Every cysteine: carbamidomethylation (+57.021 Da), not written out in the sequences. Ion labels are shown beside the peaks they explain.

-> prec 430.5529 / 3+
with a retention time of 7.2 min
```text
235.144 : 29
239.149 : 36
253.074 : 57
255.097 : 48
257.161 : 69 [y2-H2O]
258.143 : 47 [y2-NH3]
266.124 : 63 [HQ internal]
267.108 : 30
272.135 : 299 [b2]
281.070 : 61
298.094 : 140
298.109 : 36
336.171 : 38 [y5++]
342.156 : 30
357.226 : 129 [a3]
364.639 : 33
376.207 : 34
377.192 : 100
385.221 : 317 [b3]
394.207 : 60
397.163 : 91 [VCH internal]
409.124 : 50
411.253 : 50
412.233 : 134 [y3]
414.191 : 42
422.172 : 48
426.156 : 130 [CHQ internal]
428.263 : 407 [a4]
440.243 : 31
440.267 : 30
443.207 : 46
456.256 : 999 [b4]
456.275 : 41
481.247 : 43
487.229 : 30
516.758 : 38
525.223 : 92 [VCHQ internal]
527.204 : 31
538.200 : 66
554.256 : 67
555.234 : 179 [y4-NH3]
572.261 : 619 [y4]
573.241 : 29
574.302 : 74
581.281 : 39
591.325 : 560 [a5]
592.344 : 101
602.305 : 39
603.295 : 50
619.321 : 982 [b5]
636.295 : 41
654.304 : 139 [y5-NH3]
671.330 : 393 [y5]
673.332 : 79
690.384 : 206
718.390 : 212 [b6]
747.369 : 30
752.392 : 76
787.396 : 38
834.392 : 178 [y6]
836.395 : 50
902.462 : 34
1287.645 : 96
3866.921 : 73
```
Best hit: RDLAYVCHQK
Confidence: firm
PTMs: only the fixed ones
Formula: C55H88N18O16S
Monoisotopic mass: 1288.6346 Da
Cleavages seen: 6 of 9
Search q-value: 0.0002
Order taken from the database: R1-D2, H8-K10

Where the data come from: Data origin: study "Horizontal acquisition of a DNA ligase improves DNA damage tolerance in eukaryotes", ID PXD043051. Biological source: Adineta vaga. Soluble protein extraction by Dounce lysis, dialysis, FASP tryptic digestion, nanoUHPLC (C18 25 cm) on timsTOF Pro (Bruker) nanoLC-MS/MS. The sample: material: whole animal soluble protein extract. The digesting enzyme was trypsin. The data come from timsTOF Pro.